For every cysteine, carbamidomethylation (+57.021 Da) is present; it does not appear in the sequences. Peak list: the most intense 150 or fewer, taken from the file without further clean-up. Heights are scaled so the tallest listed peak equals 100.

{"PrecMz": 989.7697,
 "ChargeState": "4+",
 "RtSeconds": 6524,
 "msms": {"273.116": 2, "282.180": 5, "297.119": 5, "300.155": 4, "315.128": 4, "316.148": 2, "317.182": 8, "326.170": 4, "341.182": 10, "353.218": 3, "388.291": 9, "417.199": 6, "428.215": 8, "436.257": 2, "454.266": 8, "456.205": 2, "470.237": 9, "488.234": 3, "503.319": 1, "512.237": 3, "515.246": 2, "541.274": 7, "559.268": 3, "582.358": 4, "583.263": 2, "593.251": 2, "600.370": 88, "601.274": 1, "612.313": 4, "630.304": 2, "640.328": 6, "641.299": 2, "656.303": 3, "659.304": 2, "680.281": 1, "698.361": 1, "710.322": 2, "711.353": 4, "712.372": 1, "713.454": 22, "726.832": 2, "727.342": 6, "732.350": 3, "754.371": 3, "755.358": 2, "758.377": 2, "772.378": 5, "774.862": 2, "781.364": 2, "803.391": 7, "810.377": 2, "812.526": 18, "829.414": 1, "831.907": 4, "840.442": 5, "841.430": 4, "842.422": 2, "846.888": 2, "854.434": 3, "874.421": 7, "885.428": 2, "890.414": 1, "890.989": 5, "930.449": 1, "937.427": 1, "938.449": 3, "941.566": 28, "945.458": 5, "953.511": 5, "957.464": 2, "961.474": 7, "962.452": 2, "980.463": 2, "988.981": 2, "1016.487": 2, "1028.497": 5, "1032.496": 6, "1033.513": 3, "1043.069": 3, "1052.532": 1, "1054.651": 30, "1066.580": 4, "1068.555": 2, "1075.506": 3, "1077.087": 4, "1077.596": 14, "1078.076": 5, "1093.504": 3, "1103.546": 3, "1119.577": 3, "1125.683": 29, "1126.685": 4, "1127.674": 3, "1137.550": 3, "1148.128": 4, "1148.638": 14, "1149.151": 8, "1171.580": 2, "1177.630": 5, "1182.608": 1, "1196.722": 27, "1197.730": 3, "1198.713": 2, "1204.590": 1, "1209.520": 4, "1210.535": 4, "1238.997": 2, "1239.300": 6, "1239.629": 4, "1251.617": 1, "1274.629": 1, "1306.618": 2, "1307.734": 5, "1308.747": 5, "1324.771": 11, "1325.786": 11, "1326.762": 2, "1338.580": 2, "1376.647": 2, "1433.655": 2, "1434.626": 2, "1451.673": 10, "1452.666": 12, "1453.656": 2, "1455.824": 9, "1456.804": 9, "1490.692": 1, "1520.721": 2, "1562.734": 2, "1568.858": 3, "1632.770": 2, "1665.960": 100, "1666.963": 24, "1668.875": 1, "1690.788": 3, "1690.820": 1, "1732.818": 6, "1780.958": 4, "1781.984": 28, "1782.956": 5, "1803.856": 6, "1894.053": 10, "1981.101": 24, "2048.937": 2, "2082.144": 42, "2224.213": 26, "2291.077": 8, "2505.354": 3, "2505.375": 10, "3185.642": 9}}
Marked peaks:
m/z 388.291: y3 +KLK
m/z 503.319: y4 +D
m/z 600.370: y5 +P
m/z 713.454: y6 +I
m/z 812.526: y7 +V
m/z 941.566: y8 +E
m/z 1054.651: y9 +L
m/z 1125.683: y10 +A
m/z 1196.722: y11 +A
m/z 1324.771: y12 +Q
m/z 1455.824: y13 +M
m/z 1665.960: y15 +PL
m/z 1780.958: y16 +D
m/z 890.989: y16++
m/z 1894.053: y17 +L
m/z 1981.101: y18 +S
m/z 2082.144: y19 +T
m/z 1077.087: y20++ +A
m/z 2224.213: y21 +A
m/z 1148.128: y22++ +A
m/z 2505.375: y24 +PL
m/z 300.155: b3 +IEG
m/z 428.215: b4 +Q
m/z 515.246: b5 +S
m/z 659.304: b7 +SG
m/z 772.378: b8 +L
m/z 930.449: b10 +SA
m/z 1093.504: b11 +Y
m/z 1451.673: b14 +KDD
m/z 774.862: b15++ +P
m/z 1732.818: b17 +LA
m/z 1803.856: b18 +A
m/z 2291.077: b23
m/z 582.358: y5-H2O
m/z 1307.734: y12-NH3
m/z 1668.875: y32-H2O++
m/z 641.299: b7-H2O
m/z 754.371: b8-H2O
m/z 755.358: b8-NH3
m/z 1075.506: b11-H2O
m/z 1204.590: b12-NH3
m/z 1433.655: b14-H2O
m/z 1434.626: b14-NH3
m/z 1137.550: b23-NH3++
m/z 273.116: int GQS
m/z 282.180: int PLA
m/z 297.119: int EGQ-H2O
m/z 315.128: int EGQ
m/z 316.148: int SLD
m/z 326.170: int DPL
m/z 341.182: int PDK
m/z 353.218: int PLAA
m/z 417.199: int TSLD
m/z 454.266: int IPDK
m/z 456.205: int KDDP
m/z 541.274: int PLMQA
m/z 612.313: int PLMQAA
m/z 1126.685: y10 M+1
m/z 1197.730: y11 M+1
m/z 1308.747: y12-NH3 M+1
m/z 1452.666: b14 M+1
m/z 1666.963: y15 M+1
Possible identities:
1. IEGQSSGLSAYKDDPLAAATSLDPLMQAALEVIPDKLK: 0.99
Mods: none
Theoretical neutral mass: 3955.0500 Da
Mass error: -0.1 ppm
Matched intensity: 67%
Bonds covered: 28 of 37
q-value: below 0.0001
Source protein: guanosine-diphosphatase (SMACR_02571, A0A8S8ZS18)
Residues the ladder does not order: I1-G3, S6-G7, S9-A10, K12-D14, P24-L25, K36-K38

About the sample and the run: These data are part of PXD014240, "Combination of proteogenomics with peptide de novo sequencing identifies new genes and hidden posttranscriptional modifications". Organism: Sordaria macrospora. Sample details: strain: R19027 (wild type); genotype: wild type; genome: PRJNA391581; material: mycelium; time: 7 days; medium: BMM liquid medium; method: trypsin digestion, pH 8. The proteins had been digested by trypsin.